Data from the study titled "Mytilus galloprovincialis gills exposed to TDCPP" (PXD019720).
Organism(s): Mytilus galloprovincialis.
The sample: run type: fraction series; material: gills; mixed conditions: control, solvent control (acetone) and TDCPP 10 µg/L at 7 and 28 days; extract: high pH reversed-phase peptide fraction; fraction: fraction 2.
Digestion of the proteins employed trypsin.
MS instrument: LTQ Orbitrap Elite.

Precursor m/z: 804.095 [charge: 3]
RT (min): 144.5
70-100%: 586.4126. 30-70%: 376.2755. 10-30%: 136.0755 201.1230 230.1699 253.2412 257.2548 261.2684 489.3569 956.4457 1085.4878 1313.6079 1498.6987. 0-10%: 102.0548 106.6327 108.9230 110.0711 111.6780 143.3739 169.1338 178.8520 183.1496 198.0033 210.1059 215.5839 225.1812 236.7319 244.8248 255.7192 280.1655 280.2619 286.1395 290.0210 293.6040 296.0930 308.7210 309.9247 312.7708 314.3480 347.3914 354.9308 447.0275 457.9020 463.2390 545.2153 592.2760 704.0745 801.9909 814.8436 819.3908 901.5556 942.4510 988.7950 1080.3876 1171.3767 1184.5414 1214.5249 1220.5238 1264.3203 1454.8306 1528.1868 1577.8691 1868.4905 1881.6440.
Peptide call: VEGYEQLHLDEPVTDVPLK[TMT6plex], probability 0.99
Chemical formula: C106[13C]4H173N24[15N]O35; Explained intensity: 48%; Bonds covered: 8 of 18; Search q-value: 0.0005; Protein: Link domain-containing protein (MGAL_10B058414, A0A8B6BRW7); Protein's organism: Mytilus galloprovincialis; Neutral mass: 2409.263 Da; Order not fixed by the main ion series: V1-G3, Y4-L7, L9-E11, P12-V13, T14-V16
Annotation:
* 376.2755 = y1+
* 489.3569 = y2+
* 586.4126 = y3+
* 901.5556 = y6+
* 1454.8306 = y11+
* 286.1395 = b3+
* 819.3908 = b7+
* 956.4457 = b8+
* 1313.6079 = b11+
* 201.1230 = a2+
* 102.0548 = immonium E
* 110.0711 = immonium H
* 136.0755 = immonium Y
* 230.1699 = intact tag